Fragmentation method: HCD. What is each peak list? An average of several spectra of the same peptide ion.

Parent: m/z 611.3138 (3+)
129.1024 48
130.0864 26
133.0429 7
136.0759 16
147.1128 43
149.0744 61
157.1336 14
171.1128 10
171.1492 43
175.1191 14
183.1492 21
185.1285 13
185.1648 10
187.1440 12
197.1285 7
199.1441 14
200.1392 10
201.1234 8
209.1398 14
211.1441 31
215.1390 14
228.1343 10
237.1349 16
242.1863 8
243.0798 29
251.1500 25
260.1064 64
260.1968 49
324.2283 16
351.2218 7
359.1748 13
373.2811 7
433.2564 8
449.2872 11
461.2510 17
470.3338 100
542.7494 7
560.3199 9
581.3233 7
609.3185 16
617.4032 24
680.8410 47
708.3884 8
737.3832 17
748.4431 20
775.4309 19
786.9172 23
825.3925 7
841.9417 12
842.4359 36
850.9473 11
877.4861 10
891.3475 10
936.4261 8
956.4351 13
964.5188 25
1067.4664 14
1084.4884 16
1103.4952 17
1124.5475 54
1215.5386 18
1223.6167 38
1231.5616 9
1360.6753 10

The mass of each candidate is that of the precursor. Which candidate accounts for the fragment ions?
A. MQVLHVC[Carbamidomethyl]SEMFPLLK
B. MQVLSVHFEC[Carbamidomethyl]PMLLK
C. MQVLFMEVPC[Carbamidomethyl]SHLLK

A fits best. b and y ions with a match: 23 for A, 12 for B and 11 for C.

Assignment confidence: high
Annotated peaks:
| m/z | ion |
|---|---|
| 470.3338 | y4+ |
| 260.1064 | b2+ |
| 1124.5475 | y9+ |
| 260.1968 | y2+ |
| 129.1024 | y1-H2O+ |
| 680.8410 | y11++ |
| 147.1128 | y1+ |
| 1223.6167 | y10+ |
| 842.4359 | y14-NH3++ |
| 211.1441 | int PL |
| 243.0798 | b2-NH3+ |
| 130.0864 | y1-NH3+ |
| 964.5188 | y8+ |
| 251.1500 | int LH |
| 617.4032 | y5+ |
| 786.9172 | y13++ |
| 183.1492 | int PL-CO |
| 748.4431 | y6+ |
| 1215.5386 | b10+ |
| 737.3832 | y12++ |
| 324.2283 | int PLL |
| 609.3185 | b5+ |
| 237.1349 | int HV |
| 1084.4884 | b9+ |
| 1067.4664 | b9-NH3+ |
| 209.1398 | int HV-CO |
| 359.1748 | b3+ |
| 187.1440 | y3++ |
| 841.9417 | y14-H2O++ |
| 449.2872 | int VLHV |
| 850.9473 | y14++ |
| 1360.6753 | y11+ |
| 200.1392 | int QV-CO |
| 877.4861 | y7+ |
| 228.1343 | int QV |
| 242.1863 | y2-H2O+ |
| 708.3884 | b6+ |
| 133.0429 | immonium C(cam) |
| 581.3233 | a5+ |
| 373.2811 | y3+ |
| 542.7494 | b9++ |